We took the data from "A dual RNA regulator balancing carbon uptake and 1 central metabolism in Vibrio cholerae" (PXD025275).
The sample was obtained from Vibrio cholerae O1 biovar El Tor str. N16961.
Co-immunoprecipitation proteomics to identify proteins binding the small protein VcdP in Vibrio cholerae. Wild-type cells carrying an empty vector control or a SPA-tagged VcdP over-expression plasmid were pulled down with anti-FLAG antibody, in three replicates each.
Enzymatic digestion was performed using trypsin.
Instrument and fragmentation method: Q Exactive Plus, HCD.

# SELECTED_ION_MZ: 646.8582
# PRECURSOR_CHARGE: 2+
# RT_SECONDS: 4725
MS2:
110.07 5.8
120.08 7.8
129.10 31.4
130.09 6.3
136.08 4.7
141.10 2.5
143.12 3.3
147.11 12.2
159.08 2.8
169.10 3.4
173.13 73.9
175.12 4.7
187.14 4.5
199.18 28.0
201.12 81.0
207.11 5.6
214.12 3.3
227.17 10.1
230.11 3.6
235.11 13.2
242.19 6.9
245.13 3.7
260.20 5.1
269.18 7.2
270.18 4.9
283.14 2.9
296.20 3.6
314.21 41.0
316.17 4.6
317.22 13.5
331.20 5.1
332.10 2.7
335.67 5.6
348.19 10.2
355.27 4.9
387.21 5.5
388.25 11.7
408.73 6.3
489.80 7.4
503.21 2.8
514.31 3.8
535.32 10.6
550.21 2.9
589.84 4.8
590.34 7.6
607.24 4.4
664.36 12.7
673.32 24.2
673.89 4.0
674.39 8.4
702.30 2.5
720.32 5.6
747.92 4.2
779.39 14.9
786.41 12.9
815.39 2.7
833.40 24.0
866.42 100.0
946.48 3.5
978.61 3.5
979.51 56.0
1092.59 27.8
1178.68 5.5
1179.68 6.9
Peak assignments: 147.11 is y1 +K | 260.20 is y2 +L | 317.22 is y3 +G | 388.25 is y4 +A | 535.32 is y5 +F | 664.36 is y6 +E | 779.39 is y7 +D | 866.42 is y8 +S | 979.51 is y9 +I | 1092.59 is y10 +L | 201.12 is b2 +SL | 314.21 is b3 +L | 129.10 is y1-H2O | 130.09 is y1-NH3 | 242.19 is y2-H2O | 296.20 is b3-H2O | 173.13 is a2 | 199.18 is int(LL-CO) | 227.17 is int(LL) | 332.10 is int(SDE) | 120.08 is imm(F)
Possible identities: {"SLLISDEFAGLK": "99%"}
Bonds covered: 10 of 11
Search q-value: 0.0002
Organism: Vibrio cholerae
Neutral mass: 1291.702 Da